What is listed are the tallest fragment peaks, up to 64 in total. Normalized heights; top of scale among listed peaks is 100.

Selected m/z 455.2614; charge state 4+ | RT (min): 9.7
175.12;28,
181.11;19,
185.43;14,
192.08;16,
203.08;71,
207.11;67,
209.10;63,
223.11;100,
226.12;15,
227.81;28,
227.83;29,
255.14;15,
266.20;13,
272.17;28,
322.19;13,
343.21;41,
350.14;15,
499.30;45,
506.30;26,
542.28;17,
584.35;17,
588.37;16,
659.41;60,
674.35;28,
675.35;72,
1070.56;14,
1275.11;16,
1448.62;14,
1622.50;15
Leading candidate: AHIEDKIAKVEQLAPR - 0.99
PTMs: none | Chemical formula: C80H136N24O24 | Precursor error: +0.3 ppm | Intensity explained: 29% | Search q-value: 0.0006 | Precursor neutral mass: 1817.016 Da
Peak annotations:
  175.12 y1
  181.11 a2
  209.10 b2
  226.12 b4^2+
  255.14 y2-NH3
  272.17 y2
  322.19 b3
  343.21 y3
  506.30 y9^2+
  584.35 y5

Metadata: Peptides were generated by digestion with trypsin. Acquisition instrument: Orbitrap Exploris 240.